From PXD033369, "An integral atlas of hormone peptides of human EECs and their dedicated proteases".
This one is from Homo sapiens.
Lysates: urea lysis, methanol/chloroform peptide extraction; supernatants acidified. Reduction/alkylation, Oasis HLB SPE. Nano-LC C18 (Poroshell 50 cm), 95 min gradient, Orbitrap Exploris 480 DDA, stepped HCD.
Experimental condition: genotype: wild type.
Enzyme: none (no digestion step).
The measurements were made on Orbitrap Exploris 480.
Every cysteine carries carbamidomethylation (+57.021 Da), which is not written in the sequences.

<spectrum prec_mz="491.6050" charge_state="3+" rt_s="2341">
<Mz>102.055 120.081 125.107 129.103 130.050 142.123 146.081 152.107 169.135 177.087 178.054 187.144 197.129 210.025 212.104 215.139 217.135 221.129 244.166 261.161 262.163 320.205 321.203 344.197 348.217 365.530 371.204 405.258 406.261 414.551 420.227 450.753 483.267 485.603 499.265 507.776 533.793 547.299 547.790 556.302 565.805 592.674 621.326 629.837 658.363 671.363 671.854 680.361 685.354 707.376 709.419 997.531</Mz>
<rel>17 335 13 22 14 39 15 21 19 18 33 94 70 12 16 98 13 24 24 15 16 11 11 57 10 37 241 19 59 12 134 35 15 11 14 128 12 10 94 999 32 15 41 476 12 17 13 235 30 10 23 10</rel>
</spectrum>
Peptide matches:
1. LTFPNSSPGLRRQ	0.90
Theoretical neutral mass: 1471.7896 Da
Explained intensity: 83%
Protein match: Cadherin-1 (CDH1, P12830)
Taxon: Homo sapiens
Measured neutral mass: 1471.793 Da
Peaks accounted for: 556.302 (y10 2+); 629.837 (y11 2+); 120.081 (imm F); 371.204 (y10 3+); 680.361 (y12 2+); 420.227 (y11 3+); 507.776 (y9 2+); 215.139 (b2); 187.144 (a2); 547.790 (y10-NH3 2+); 197.129 (b2-H2O); 344.197 (b3-H2O); 621.326 (y11-NH3 2+); 450.753 (y8 2+); 212.104 (int PN); 499.265 (y9-NH3 2+); 130.050 (y1-NH3); 671.854 (y12-NH3 2+); 485.603 (p-H2O 3+); 547.299 (y10-H2O 2+)